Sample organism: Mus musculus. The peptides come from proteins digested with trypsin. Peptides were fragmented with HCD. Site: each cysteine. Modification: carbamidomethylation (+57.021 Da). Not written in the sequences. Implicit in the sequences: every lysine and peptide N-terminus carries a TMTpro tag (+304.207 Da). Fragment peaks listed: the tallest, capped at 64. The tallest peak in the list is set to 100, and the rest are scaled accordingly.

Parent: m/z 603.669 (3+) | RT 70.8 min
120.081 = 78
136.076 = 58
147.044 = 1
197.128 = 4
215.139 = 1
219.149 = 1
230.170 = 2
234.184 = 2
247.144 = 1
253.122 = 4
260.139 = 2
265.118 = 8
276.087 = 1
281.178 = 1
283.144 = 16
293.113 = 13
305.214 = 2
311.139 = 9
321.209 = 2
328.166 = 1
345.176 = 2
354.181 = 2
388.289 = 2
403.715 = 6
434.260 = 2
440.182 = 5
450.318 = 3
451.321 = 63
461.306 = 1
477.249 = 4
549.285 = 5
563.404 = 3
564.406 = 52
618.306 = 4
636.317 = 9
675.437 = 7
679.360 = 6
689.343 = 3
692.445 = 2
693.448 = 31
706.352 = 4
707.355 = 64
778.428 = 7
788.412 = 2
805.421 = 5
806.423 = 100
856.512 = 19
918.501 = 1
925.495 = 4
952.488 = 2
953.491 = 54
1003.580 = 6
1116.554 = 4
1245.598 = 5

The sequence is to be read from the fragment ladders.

The precursor has m/z 603.669 and charge 3+, which gives a neutral mass of 1807.985 Da.

The y-ion series, read from the C-terminus, with a start of 19.018 (water plus a proton):
y1 451.321: +432.303 = K(+304.21)
y2 564.406: +113.085 = L/I
y3 693.448: +129.042 = E
y4 856.512: +163.064 = Y
y5 1003.580: +147.068 = F
From: last y ion; to: whole peptide (MH+); difference: 805.41 = a gap, left open

Here is the b series, read from the N-terminus and starting from a proton (1.007):
b1 434.260: +433.253 = E with the terminal +304.21
b2 549.285: +115.025 = D
b3 636.317: +87.032 = S
b4 707.355: +71.038 = A
b5 806.423: +99.068 = V
b6 953.491: +147.068 = F
b7 1116.554: +163.063 = Y
b8 1245.598: +129.044 = E
Step from the final b ion to the whole peptide (MH+ - H2O): 545.38 = a gap consistent with K(+304.21) + L/I

Match: EDSAVFYELK, calculated mass 1807.985 Da. The steps do not tell L from I, so the letters chosen there are not shown by the ladders.

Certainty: firm
Annotated peaks: 120.081 -> imm. F; 136.076 -> imm. Y; 219.149 -> internal VF-CO; 247.144 -> internal VF; 265.118 -> internal YE-CO; 283.144 -> internal FY-CO; 293.113 -> internal YE; 305.214 -> intact tag; 311.139 -> internal FY; 434.260 -> b1; 440.182 -> internal FYE; 451.321 -> y1; 549.285 -> b2; 564.406 -> y2; 618.306 -> b3-H2O; 636.317 -> b3; 675.437 -> y3-H2O; 679.360 -> a4; 689.343 -> b4-H2O; 693.448 -> y3; 707.355 -> b4; 778.428 -> a5; 788.412 -> b5-H2O; 806.423 -> b5; 856.512 -> y4; 925.495 -> a6; 953.491 -> b6; 1003.580 -> y5; 1116.554 -> b7; 1245.598 -> b8